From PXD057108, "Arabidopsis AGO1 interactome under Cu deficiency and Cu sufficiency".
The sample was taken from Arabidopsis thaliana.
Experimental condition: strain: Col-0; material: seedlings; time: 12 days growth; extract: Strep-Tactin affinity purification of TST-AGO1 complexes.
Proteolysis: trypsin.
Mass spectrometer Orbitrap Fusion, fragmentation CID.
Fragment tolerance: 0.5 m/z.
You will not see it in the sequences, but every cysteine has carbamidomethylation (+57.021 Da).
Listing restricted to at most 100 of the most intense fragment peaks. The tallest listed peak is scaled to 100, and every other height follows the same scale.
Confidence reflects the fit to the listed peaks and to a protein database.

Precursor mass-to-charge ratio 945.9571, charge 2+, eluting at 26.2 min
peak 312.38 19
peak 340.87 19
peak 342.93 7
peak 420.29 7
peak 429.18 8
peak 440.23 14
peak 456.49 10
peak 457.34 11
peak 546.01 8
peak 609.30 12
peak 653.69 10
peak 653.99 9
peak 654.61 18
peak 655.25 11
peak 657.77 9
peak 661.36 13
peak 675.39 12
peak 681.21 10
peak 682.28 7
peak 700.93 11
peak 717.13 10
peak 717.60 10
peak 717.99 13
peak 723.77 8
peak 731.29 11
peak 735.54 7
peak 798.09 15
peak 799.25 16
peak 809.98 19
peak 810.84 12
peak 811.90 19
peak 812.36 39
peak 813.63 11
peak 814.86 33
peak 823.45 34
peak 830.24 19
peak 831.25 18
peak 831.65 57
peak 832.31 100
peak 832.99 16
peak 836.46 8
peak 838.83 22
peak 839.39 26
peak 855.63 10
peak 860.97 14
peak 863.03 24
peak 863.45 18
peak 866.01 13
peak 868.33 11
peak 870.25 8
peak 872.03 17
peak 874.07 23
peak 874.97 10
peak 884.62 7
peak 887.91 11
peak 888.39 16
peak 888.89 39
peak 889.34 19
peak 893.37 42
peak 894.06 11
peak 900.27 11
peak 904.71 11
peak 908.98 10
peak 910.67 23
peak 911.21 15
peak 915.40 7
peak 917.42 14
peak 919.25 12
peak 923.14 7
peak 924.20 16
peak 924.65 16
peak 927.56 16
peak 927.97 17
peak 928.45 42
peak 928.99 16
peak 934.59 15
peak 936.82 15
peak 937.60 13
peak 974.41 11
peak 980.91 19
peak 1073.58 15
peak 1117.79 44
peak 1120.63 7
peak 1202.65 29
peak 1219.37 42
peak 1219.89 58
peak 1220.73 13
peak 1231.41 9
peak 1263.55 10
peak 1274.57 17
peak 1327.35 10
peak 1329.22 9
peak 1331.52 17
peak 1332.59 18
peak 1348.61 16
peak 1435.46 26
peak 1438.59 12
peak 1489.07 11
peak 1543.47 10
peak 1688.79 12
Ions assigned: y9++ (440.23), y12 +PNE (1219.37), y13 +E (1348.61), y14 +S (1435.46), y16++ +QI (838.83), y17++ +T (889.34), b3 +ITQ (342.93), y7-H2O (717.13), b6-NH3 (655.25), p-H2O++ (936.82)
Rank 1: ITQISEPNESGNSDSGKK, probable
Mods: none
Theoretical neutral mass: 1889.8967 Da
Explained intensity: 10%
Bond coverage: 7 of 17
Precursor neutral mass: 1889.900 Da
Stretches of unproven order: P7-E9, S10-K18